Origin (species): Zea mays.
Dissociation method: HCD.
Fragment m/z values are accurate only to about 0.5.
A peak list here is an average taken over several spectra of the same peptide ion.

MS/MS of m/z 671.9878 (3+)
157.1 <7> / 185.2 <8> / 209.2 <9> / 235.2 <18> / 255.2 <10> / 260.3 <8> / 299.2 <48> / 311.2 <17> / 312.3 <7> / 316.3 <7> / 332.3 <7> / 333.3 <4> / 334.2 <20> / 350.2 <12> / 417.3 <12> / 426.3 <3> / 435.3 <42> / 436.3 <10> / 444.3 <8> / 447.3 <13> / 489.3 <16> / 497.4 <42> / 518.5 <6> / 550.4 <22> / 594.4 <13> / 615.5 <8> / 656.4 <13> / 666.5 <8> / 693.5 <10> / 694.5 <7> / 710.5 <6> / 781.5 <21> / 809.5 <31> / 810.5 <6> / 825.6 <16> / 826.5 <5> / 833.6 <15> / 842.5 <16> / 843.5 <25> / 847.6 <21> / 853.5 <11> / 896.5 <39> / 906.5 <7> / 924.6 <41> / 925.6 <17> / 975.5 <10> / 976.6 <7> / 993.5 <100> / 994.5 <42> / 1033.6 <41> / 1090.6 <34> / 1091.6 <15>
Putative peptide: VPHVIFC[+57.0215]APPSGSDDYPR
P(correct): 0.99
Also possible: nothing close
Mods: carbamidomethylation on C7 | Elemental formula: C90H132N24O27S | Share of listed intensity explained: 64% | Cleavages seen: 9 of 17 | Stretches of unproven order: V1-H3, V4-F6, G12-D14, Y16-R18
Fragment ions: 157.1 y1-H2O, 255.2 y2-NH3, 316.3 b3-H2O, 334.2 b3, 417.3 y3-H2O, 435.3 y3, 436.3 y3 M+1, 497.4 y9^2+, 518.5 a5, 550.4 y4, 594.4 b11-H2O^2+, 693.5 b6, 781.5 b15-H2O^2+, 809.5 y7, 810.5 y7 M+1, 825.6 a7, 853.5 b7, 896.5 y8, 906.5 b8-H2O, 924.6 b8, 925.6 b8 M+1, 975.5 y9-H2O, 976.6 y9-H2O M+1, 993.5 y9, 994.5 y9 M+1, 1090.6 y10, 1091.6 y10 M+1